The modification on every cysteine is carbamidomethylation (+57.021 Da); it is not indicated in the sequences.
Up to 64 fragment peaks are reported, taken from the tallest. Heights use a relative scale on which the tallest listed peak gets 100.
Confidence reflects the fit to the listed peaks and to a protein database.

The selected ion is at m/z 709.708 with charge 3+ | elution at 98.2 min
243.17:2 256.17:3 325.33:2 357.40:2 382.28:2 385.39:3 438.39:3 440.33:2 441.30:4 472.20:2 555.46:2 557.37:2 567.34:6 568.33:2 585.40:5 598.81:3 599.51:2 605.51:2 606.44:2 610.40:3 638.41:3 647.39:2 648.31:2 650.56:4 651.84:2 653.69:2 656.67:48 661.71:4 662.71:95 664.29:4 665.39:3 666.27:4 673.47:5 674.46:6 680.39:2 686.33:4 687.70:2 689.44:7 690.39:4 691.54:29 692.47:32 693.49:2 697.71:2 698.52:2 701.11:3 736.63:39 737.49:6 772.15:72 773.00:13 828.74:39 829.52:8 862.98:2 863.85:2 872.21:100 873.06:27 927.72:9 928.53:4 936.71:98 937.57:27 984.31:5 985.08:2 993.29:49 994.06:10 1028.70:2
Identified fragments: y10++ = 598.81 | y12++ +FQ = 736.63 | y13++ +A = 772.15 | y14++ +I = 828.74 | y15++ +S = 872.21 | y16++ +E = 936.71 | y17++ +L = 993.29 | b3 +AAL = 256.17 | b4 +E = 385.39 | b5 +S = 472.20 | b6 +I = 585.40 | b6-H2O = 567.34 | b7-H2O = 638.41 | y11++ or y17+++ = 662.71 | b6-H2O isotope = 568.33
Proposed peptide: AALESIAFQSFDILNTMKK
Estimated confidence: almost certain
Formula: C96H155N23O29S | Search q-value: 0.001 | Taxon: Borreliella burgdorferi | Residues the ladder does not order: F8-Q9, S10-K19

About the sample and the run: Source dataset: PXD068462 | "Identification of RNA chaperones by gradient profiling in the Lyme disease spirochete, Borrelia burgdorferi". Sample species: Borreliella burgdorferi. Sample details: run type: fraction series; strain: B31-5A4; material: cell lysate; medium: BSK-II medium; extract: glycerol gradient 10-40% fraction; fraction: fraction 5. Protease for the digest: trypsin. Acquisition details: instrument LTQ Orbitrap Velos, fragmentation CID. MS2 resolution: low (0.5 m/z tolerance).